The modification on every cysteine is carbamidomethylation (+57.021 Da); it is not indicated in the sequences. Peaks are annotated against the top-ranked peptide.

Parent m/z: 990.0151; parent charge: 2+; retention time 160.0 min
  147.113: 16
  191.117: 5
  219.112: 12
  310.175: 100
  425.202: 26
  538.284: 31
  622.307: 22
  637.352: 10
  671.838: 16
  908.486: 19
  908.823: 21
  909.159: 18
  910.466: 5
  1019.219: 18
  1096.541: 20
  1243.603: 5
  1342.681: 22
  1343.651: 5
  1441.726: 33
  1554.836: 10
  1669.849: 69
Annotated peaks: 147.113 y1, 310.175 y2, 425.202 y3, 538.284 y4, 637.352 y5, 910.466 b9, 1096.541 b11, 1243.603 b12, 622.307 b12(2+), 1342.681 b13, 671.838 b13(2+), 1441.726 b14, 1554.836 b15, 1669.849 b16
What it could be:
1) IGSLRPGNDADFVVLDYK (confidence 0.90)
Modifications: none; Calculated monoisotopic mass: 1978.0160 Da; Matched intensity: 80%; Backbone bonds with an ion: 8 of 17; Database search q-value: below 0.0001; Source protein: Guanine deaminase (guaD, Q88F18); Measured neutral mass: 1978.016 Da; Order not shown by the fragments: I1-D9, A10-D11

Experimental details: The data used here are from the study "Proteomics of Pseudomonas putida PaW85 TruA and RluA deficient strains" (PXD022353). The sample was taken from Pseudomonas putida KT2440. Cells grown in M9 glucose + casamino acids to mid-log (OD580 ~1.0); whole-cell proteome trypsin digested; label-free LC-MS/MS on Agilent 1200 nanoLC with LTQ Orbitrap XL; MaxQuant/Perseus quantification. Experimental condition: strain: PaW85 (KT2440 isogenic); material: whole cells; genotype: wild type; medium: M9 glucose + casamino acids; time: mid-log phase. Digestion: trypsin. Run on LTQ Orbitrap XL.